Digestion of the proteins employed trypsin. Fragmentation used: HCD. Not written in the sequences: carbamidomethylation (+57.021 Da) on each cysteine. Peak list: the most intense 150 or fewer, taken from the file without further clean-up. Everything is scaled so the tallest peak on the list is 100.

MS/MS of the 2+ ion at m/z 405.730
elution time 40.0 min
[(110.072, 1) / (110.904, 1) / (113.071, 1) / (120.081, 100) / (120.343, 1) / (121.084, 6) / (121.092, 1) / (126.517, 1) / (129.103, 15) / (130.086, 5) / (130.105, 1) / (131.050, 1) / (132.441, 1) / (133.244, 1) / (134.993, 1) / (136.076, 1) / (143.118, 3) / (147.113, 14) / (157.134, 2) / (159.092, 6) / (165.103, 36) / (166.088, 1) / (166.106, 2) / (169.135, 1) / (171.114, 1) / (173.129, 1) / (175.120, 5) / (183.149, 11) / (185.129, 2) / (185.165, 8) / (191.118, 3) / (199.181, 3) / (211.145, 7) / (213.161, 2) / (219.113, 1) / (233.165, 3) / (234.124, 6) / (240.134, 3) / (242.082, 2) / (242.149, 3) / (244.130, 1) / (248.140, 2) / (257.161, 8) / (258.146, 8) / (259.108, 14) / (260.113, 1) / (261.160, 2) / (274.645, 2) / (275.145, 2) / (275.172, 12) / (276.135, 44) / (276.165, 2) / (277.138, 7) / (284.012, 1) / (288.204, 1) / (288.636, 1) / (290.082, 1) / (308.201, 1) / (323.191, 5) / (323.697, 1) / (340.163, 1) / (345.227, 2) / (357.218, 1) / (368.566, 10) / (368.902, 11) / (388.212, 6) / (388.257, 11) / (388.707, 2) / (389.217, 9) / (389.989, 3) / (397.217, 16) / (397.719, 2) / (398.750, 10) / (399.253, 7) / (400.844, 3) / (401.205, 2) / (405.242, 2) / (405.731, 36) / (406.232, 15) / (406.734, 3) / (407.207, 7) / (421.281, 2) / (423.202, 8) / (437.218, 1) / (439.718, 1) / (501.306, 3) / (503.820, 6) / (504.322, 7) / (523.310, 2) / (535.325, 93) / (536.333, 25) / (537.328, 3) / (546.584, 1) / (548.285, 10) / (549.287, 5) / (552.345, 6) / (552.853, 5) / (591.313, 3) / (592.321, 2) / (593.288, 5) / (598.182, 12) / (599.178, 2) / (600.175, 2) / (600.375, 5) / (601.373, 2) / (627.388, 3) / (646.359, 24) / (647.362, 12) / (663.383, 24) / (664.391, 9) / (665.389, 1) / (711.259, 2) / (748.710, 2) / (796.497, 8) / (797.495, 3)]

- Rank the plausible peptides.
  FQFLQK (almost certain)

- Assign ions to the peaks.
  120.081 [imm(F)], 121.084 [imm(F) iso1], 129.103 [y1-H2O], 130.086 [y1-NH3], 130.105 [y1-H2O iso1], 147.113 [y1], 233.165 [internal-FL-CO], 242.149 [internal-LQ], 248.140 [a2], 257.161 [y2-H2O], 258.146 [y2-NH3], 259.108 [b2-NH3], 260.113 [b2-NH3 iso1], 261.160 [internal-FL], 275.172 [y2], 276.135 [b2], 277.138 [b2 iso1], 388.257 [y3], 389.217 [internal-QFL], 397.217 [precursor-NH3++], 397.719 [precursor-NH3++ iso1], 405.731 [precursor++], 406.232 [precursor++ iso1], 406.734 [precursor++ iso2], 423.202 [b3], 535.325 [y4], 536.333 [y4 iso1], 646.359 [y5-NH3], 647.362 [y5-NH3 iso1], 663.383 [y5], 664.391 [y5 iso1], 665.389 [y5 iso2]

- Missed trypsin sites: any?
  No, none.

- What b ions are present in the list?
  b2 and b3.

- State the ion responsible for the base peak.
  The ion imm(F) gives the peak at m/z 120.081; it corresponds to the immonium ion of phenylalanine.